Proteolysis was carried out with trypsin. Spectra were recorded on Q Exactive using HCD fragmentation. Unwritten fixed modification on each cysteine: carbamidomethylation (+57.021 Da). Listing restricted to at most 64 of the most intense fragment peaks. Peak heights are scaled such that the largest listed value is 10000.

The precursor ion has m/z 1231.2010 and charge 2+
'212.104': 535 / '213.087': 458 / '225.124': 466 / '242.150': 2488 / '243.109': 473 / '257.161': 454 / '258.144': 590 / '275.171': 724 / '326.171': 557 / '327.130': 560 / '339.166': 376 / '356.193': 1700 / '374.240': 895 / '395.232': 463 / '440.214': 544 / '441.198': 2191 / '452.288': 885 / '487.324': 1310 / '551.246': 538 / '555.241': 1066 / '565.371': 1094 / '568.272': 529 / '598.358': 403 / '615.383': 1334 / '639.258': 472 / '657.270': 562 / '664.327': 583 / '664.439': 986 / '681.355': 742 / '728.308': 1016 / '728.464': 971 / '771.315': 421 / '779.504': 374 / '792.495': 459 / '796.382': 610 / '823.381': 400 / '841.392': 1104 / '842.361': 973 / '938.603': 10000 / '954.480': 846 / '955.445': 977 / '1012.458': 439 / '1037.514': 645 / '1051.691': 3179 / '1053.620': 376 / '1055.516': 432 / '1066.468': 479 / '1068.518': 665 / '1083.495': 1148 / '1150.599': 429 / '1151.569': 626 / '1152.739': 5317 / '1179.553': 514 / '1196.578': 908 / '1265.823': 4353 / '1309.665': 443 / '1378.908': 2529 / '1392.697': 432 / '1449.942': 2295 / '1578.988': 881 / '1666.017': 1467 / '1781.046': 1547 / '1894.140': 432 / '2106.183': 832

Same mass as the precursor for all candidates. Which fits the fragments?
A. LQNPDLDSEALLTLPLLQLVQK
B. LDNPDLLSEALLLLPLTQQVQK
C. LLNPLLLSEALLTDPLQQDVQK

Select A (LQNPDLDSEALLTLPLLQLVQK). Matching b and y ions: 25 for A, 5 for B and 3 for C.

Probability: 99%
Fragment annotation:
* 212.10 = internal NP
* 213.09 = internal PD
* 225.12 = b2-NH3
* 242.15 = b2
* 243.11 = internal QN
* 257.16 = y2-H2O
* 258.14 = y2-NH3
* 275.17 = y2
* 326.17 = internal PDL
* 327.13 = internal NPD
* 339.17 = b3-NH3
* 356.19 = b3
* 374.24 = y3
* 440.21 = internal NPDL
* 441.20 = internal PDLD
* 452.29 = internal PLLQ
* 487.32 = y4
* 551.25 = b5-NH3
* 565.37 = internal PLLQL
* 568.27 = b5
* 598.36 = y5-NH3
* 615.38 = y5
* 657.27 = internal PDLDSE
* 664.33 = b6-NH3
* 664.44 = internal PLLQLV
* 681.36 = b6
* 728.46 = y6
* 796.38 = b7
* 938.60 = y8
* 1012.46 = b9
* 1051.69 = y9
* 1053.62 = y19^2
* 1066.47 = b10-NH3
* 1083.50 = b10
* 1152.74 = y10
* 1179.55 = b11-NH3
* 1196.58 = b11
* 1265.82 = y11
* 1309.67 = b12
* 1378.91 = y12
* 1392.70 = b13-H2O
* 1449.94 = y13
* 1578.99 = y14
* 1666.02 = y15
* 1781.05 = y16
* 1894.14 = y17